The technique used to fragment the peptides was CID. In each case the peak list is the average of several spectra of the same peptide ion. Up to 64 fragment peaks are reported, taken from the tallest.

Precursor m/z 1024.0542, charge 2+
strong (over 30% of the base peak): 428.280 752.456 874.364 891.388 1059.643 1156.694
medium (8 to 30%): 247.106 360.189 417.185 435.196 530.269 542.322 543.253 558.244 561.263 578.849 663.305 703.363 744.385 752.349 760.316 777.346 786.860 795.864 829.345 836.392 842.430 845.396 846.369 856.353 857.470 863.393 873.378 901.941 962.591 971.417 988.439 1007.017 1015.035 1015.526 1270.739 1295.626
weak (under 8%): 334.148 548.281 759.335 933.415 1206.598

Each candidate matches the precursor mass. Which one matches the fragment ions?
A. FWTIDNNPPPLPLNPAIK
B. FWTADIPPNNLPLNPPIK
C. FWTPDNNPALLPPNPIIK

A, FWTIDNNPPPLPLNPAIK. Matched ions (b and y): 17 for A, 3 for B and 3 for C.

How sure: almost certain, 99%
Peak identities:
334.148  b(2)
417.185  b(3)-H2O
428.280  y(4)
435.196  b(3)
530.269  b(4)-H2O
542.322  y(5)
548.281  b(4)
578.849  y(11)++
663.305  b(5)
752.456  y(7)
759.335  b(6)-H2O
760.316  b(6)-NH3
777.346  b(6)
857.470  y(16)++
863.393  a(7)
873.378  b(7)-H2O
874.364  b(7)-NH3
891.388  b(7)
962.591  y(9)
971.417  b(8)-NH3
988.439  b(8)
1015.035  parent-H2O++
1015.526  parent-NH3++
1059.643  y(10)
1156.694  y(11)
1270.739  y(12)
1295.626  b(11)